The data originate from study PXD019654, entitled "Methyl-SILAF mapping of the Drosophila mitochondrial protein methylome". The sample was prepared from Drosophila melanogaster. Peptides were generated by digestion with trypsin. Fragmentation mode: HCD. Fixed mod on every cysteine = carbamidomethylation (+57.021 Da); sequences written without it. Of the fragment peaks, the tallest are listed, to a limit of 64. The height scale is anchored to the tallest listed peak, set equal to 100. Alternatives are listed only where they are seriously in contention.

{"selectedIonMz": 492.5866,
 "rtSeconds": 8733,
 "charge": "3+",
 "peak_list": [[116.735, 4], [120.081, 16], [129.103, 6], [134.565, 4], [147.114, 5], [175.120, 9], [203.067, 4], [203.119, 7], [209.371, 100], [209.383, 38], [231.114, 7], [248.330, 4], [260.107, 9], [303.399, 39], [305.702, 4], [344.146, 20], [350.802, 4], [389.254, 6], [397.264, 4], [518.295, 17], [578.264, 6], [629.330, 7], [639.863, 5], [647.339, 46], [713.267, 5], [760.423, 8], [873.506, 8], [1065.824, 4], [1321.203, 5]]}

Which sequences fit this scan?
DDIMQLIEETLR
Confidence: 99%

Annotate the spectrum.
647.339 y5+; 344.146 b3+; 518.295 y4+; 175.120 y1+; 760.423 y6+; 873.506 y7+; 629.330 y5-H2O+; 389.254 y3+; 203.067 a2+

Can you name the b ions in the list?
b3.

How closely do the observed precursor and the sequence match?
That is an error of +2.9 ppm, since the calculated m/z is 492.5852.